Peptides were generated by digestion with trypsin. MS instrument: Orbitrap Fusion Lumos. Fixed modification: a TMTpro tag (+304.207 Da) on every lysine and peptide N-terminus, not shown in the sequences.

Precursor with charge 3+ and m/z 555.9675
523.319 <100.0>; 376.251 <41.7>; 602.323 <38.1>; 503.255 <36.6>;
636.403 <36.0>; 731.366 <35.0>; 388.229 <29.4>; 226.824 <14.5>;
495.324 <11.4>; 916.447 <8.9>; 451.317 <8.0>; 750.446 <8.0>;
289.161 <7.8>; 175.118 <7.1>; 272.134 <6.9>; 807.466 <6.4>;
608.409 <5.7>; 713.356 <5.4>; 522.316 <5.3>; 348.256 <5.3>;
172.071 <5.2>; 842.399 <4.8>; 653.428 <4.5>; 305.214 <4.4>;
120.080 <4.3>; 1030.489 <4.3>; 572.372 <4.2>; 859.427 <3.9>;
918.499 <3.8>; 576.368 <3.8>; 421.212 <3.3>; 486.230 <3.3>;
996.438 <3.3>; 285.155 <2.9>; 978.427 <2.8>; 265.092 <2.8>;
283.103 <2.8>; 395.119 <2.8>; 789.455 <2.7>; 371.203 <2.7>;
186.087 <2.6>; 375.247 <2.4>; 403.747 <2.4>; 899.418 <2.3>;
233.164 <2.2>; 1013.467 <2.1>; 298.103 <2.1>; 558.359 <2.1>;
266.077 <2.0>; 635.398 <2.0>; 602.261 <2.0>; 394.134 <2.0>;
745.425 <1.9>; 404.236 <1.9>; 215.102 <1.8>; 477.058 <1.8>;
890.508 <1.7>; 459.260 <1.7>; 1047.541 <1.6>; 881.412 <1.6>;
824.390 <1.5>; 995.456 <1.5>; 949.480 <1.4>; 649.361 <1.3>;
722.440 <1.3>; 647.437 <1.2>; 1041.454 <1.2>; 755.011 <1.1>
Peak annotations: 175.118 [y1 +R], 289.161 [y2 +N], 388.229 [y3 +V], 503.255 [y4 +D], 602.323 [y5 +V], 731.366 [y6 +E], 859.427 [y7 +Q], 916.447 [y8 +G], 1030.489 [y9 +N], 376.251 [b1 +A], 523.319 [b2 +F], 636.403 [b3 +I], 750.446 [b4 +N], 807.466 [b5 +G], 272.134 [y2-NH3], 371.203 [y3-NH3], 486.230 [y4-NH3], 713.356 [y6-H2O], 842.399 [y7-NH3], 421.212 [y7-H2O²⁺], 899.418 [y8-NH3], 1013.467 [y9-NH3], 789.455 [b5-H2O], 918.499 [b6-NH3], 1047.541 [b7-NH3], 348.256 [a1], 495.324 [a2], 608.409 [a3], 172.071 [int(NG)], 186.087 [int(GQ)], 215.102 [int(VD)], 285.155 [int(ING)], 120.080 [imm(F)], 305.214 [intact tag]
Matches: {"AFINGQEVDVNR": "high"}
Formula: C66[13C]7H117N19[15N]2O23; Theoretical neutral mass: 1664.8807 Da; Bonds covered: 11 of 11; Measured neutral mass: 1664.881 Da; Order not shown by the fragments: none